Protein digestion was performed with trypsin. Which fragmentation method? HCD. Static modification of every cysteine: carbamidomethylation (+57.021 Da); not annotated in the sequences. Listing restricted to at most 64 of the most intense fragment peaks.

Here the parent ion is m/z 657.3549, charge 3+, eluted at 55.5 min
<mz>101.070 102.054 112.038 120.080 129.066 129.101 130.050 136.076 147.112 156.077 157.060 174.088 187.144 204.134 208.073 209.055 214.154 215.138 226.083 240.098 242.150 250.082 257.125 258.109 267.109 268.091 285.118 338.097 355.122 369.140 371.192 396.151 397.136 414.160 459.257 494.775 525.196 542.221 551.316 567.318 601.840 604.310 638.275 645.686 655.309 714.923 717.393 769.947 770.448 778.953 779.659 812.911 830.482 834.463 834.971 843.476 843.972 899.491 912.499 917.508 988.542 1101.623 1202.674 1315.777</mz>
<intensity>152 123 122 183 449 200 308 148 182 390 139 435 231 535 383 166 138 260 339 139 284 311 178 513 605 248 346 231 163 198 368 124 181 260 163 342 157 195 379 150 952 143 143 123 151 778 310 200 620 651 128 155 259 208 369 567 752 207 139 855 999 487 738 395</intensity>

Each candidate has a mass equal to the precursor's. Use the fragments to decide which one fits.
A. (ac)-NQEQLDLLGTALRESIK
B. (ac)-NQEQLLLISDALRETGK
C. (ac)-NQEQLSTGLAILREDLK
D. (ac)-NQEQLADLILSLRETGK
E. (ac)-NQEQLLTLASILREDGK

Option E. Matches among the b and y ions: 10 for A, 13 for B, 10 for C, 11 for D and 22 for E.

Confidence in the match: 99%
What each peak is: 101.070 -> immonium Q, 102.054 -> immonium E, 129.066 -> a1, 129.101 -> y1-18, 147.112 -> y1, 157.060 -> b1, 187.144 -> int LT-28, 204.134 -> y2, 214.154 -> int QL-28, 215.138 -> int LT, 240.098 -> int QE-18, 242.150 -> int QL, 257.125 -> a2, 258.109 -> int QE, 267.109 -> b2-18, 268.091 -> b2-17, 285.118 -> b2, 371.192 -> int EQL, 396.151 -> b3-18, 397.136 -> b3-17, 414.160 -> b3, 459.257 -> y8^2, 494.775 -> y9^2, 525.196 -> b4-17, 542.221 -> b4, 551.316 -> y10^2, 601.840 -> y11^2, 604.310 -> y5, 638.275 -> b5-17, 655.309 -> b5, 714.923 -> y13^2, 717.393 -> y6, 769.947 -> y14-18^2, 770.448 -> y14-17^2, 778.953 -> y14^2, 830.482 -> y7, 834.463 -> y15-18^2, 834.971 -> y15-17^2, 843.476 -> y15^2, 843.972 -> y15^2 iso1, 899.491 -> y8-18, 917.508 -> y8, 988.542 -> y9, 1101.623 -> y10, 1202.674 -> y11, 1315.777 -> y12